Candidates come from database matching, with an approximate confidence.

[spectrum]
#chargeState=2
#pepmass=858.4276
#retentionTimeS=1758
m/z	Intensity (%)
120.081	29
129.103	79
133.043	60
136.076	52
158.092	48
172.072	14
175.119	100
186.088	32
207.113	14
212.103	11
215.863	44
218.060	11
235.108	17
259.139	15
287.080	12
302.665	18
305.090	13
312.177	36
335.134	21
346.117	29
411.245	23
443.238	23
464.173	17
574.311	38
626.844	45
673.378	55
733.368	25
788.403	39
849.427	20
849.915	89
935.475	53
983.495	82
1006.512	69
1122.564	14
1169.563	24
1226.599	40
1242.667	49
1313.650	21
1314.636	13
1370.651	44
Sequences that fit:
#1 NGYELRPYAAASFTR: 90%
Formula: C77H114N22O23; Bond coverage: 5 of 14; Protein match: Proteasome subunit beta (EmuJ_000481200, A0A068Y371); Residues: 71-85
Peak labels:
m/z 175.119: y1
m/z 849.915: p-NH3++
m/z 983.495: y9
m/z 136.076: imm(Y)
m/z 158.092: y1-NH3
m/z 626.844: y11++
m/z 120.081: imm(F)
m/z 733.368: b6
m/z 335.134: b3
m/z 849.427: p-H2O++
m/z 464.173: b4
m/z 259.139: y2-NH3
m/z 1122.564: y10-NH3
m/z 172.072: b2

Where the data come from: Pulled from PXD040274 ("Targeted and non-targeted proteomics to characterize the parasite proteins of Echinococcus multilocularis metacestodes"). Species sampled: Echinococcus multilocularis. Recorded for this sample: material: metacestode vesicle tissue; method: nanoLC C18, Q Exactive, data-dependent label-free. Protease: trypsin. The fragments were produced by HCD.